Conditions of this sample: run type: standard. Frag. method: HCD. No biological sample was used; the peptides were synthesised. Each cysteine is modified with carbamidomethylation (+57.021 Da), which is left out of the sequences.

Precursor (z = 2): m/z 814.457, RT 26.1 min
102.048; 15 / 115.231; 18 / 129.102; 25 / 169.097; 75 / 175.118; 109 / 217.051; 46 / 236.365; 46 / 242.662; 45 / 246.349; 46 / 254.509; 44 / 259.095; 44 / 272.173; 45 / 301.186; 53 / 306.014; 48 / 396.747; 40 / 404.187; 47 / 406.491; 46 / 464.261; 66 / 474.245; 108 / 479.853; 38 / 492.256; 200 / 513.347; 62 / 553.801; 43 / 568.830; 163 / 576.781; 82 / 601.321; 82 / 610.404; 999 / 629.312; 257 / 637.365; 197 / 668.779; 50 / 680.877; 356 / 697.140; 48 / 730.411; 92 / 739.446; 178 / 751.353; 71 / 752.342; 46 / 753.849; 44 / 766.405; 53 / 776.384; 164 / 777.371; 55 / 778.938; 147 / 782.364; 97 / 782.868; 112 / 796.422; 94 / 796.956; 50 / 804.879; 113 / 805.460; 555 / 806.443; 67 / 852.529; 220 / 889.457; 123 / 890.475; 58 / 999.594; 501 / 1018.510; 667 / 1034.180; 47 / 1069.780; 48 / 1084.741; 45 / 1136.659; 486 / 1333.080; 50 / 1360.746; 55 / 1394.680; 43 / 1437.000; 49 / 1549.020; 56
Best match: APVSHHFLEPPKIR
Conf.: confident
Other contenders: n/a
Modified residues: none; Elemental formula: C76H118N22O18; Calculated mass: 1626.8994 Da; Share of listed intensity explained: 65%; Measured neutral mass: 1626.899 Da; Order taken from the database: P11-I13
Fragment assignments: y5 = 610.404; b9 = 1018.510; y8 = 999.594; y9 = 1136.659; y11(2+) = 680.877; b6 = 629.312; y7 = 852.529; b5 = 492.256; y10(2+) = 637.365; y6 = 739.446; b7 = 776.384; y9(2+) = 568.830; y13(2+) = 778.938; y1 = 175.118; b5-H2O = 474.245; y12(2+) = 730.411; a6 = 601.321; b2 = 169.097; a5 = 464.261; y4 = 513.347; y11 = 1360.746